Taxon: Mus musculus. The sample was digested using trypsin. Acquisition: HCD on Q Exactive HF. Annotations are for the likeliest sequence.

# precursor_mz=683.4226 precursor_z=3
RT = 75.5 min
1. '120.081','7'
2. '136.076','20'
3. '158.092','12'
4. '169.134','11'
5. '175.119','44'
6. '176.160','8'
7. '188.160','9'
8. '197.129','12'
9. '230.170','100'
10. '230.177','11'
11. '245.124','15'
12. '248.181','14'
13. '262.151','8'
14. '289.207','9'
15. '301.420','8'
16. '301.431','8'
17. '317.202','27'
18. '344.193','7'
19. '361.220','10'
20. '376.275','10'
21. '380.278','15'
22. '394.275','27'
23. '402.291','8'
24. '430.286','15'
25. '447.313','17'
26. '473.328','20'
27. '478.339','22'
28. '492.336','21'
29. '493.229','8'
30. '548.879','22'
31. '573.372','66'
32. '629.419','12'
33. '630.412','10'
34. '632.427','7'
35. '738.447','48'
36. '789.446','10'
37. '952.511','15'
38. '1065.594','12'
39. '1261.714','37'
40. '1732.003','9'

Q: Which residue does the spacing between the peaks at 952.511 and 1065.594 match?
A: Gap of 113.083 observed, consistent with residue mass 113.084 for leucine or isoleucine (L/I).

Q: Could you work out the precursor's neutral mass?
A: The neutral mass is 2047.246 Da, from (m/z − 1.00728) × 3.

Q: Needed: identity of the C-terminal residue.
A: Arginine, symbol R.

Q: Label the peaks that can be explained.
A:
175.119: y1+ +R
262.151: y2+ +S
361.220: y3+ +V
573.372: y5+ +LV
789.446: y7+ +TD
952.511: y8+ +Y
1065.594: y9+ +L
1261.714: y11+ +PV
317.202: b1+ +(tmt)-S
430.286: b2+ +L
394.275: b3++ +K(tmt)
492.336: b5++ +PV
548.879: b6++ +L
630.412: b7++ +Y
738.447: b9++ +TD
158.092: y1-NH3+
245.124: y2-NH3+
344.193: y3-NH3+
289.207: a1+
402.291: a2+
169.134: int PV-CO
197.129: int PV
493.229: int LYTD
136.076: imm Y
230.170: whole tag

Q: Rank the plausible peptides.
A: (tmt)-SLK(tmt)PVLYTDLVVSR
Confidence: very high, 99%
Close rivals: none

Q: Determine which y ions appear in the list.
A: y1, y2, y3, y5, y7, y8, y9 and y11.

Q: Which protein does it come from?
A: Isoform 2 of PH and SEC7 domain-containing protein 1 (Psd, Q5DTT2-2), residues 44 to 57.